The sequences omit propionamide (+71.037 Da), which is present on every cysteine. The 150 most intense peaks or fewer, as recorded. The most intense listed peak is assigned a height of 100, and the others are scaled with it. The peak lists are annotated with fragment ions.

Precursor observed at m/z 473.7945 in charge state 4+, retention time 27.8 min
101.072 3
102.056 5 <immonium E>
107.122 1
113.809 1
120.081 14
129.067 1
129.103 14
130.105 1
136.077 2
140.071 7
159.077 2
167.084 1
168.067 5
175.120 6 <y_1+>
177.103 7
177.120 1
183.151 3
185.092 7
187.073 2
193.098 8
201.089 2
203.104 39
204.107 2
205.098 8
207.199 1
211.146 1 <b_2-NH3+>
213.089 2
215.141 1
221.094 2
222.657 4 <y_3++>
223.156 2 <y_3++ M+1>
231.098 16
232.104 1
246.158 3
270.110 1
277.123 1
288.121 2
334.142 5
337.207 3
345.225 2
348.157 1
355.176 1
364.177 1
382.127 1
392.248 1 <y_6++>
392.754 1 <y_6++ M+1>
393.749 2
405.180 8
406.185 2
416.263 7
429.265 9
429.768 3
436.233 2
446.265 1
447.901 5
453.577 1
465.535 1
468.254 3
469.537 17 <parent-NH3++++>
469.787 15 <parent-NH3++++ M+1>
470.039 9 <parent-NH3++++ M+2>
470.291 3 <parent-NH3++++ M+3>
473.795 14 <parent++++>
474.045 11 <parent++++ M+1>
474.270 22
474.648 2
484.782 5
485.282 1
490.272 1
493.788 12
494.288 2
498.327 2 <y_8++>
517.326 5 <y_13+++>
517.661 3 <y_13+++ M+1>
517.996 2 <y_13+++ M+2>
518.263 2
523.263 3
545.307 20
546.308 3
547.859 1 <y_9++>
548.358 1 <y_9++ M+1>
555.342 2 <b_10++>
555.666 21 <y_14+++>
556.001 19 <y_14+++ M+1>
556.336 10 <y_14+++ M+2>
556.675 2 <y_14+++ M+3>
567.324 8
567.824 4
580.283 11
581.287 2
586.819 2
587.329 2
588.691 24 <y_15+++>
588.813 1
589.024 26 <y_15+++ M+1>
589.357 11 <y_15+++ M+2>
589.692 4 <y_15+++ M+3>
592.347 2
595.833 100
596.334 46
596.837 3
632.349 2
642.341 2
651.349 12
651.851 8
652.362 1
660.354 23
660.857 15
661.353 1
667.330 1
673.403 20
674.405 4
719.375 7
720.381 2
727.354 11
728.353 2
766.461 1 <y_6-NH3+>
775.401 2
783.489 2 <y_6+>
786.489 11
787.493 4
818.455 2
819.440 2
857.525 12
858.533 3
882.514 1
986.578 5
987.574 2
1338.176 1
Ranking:
1) KVDELGRVVIPIELRR [99%]
Modified residues: none
Formula: C84H150N26O23
Monoisotopic mass: 1891.1367 Da
Precursor mass error: +6.4 ppm
Intensity explained: 26%
Bonds covered: 8 of 15
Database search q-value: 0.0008
Precursor neutral mass: 1891.149 Da
Order not fixed by the main ion series: E4-R7, V9-I10, P11-E13, L14-R15

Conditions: This one is from Desulfofundulus sp. TPOSR. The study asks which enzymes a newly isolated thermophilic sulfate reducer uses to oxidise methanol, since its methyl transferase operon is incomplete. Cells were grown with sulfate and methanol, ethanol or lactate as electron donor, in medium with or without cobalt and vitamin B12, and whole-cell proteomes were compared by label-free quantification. Recorded for this sample: strain: TPOSR (DSM 110707); genome: GCF_011393055.1; material: cells; treatment: lactate (20 mM) as electron donor; time: mid-exponential phase. The proteins were cleaved with trypsin. Acquisition: HCD on Orbitrap Exploris 480.